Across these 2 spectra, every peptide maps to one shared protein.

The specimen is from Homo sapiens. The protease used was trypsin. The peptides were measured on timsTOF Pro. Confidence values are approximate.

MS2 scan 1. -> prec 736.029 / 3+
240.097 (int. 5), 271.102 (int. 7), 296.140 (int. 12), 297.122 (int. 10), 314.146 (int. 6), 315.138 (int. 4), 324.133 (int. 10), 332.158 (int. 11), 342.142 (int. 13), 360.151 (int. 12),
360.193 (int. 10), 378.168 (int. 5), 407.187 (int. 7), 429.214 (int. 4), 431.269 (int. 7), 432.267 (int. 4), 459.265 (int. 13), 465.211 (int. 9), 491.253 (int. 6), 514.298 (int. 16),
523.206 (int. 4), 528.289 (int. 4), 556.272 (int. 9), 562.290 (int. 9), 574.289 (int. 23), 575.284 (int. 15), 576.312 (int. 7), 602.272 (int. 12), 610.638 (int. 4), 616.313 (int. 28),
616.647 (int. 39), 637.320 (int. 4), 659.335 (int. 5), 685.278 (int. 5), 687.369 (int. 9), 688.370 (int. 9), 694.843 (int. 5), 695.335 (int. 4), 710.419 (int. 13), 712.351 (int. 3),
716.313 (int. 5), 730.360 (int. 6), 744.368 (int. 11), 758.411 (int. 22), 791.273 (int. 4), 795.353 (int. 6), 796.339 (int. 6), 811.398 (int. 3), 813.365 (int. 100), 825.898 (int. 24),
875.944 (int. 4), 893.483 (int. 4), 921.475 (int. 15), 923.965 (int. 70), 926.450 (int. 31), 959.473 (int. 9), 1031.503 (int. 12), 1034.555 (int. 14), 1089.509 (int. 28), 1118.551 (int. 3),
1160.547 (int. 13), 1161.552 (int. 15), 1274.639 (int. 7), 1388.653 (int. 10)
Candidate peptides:
1. GSSGAPVYVDLAYIPNHC[Propionamide]SGK (prob. 0.99)
Fragment matches:
271.102	b4-H2O
332.158	a5
342.142	b5-H2O
360.151	b5
360.193	internal PVY
378.168	internal YVD
407.187	y7^2
465.211	y4
523.206	internal PNHC[Propionamide]
556.272	b7
574.289	internal PVYVD
602.272	y5
637.320	y11^2
687.369	internal PVYVDL
716.313	y6
744.368	y13^2
795.353	y7-H2O
796.339	y7-NH3
813.365	y7
825.898	y14^2
923.965	y16^2
926.450	y8
959.473	y17^2
1031.503	y19^2
1089.509	y9
1160.547	y10
1161.552	y10 M+1
1388.653	y12

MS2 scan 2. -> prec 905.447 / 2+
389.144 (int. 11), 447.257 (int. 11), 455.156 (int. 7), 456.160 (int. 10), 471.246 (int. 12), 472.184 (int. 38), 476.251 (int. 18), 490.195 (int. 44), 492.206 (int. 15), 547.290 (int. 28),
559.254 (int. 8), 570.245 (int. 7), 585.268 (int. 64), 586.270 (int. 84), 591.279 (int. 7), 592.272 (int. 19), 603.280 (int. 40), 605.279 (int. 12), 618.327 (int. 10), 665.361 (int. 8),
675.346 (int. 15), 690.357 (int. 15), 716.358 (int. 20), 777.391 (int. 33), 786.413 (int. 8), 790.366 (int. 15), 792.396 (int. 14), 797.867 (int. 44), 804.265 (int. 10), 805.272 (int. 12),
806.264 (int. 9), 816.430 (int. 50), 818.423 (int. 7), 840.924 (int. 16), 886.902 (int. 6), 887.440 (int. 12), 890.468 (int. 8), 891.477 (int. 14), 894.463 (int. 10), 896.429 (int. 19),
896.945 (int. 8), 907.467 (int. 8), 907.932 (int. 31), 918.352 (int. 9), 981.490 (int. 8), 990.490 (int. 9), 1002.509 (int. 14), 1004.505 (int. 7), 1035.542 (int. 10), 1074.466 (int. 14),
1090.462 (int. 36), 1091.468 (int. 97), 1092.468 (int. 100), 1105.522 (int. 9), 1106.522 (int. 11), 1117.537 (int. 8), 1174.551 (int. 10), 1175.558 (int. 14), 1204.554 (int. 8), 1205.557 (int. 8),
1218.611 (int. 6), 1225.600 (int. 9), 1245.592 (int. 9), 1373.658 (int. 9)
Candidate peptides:
1. EPPLGAAGDWPPC[Propionamide]LSTK (prob. 0.99)
Fragment matches:
476.251	b5-H2O
547.290	b6-H2O
618.327	b7-H2O
675.346	b8-H2O
790.366	b9-H2O
792.396	y15^2
816.430	y7
840.924	y16^2
1002.509	y8
1117.537	y9
1174.551	y10
1175.558	y10 M+1
1245.592	y11
1373.658	y13

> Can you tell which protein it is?
Microtubule-associated protein 1A (MAP1A, P78559).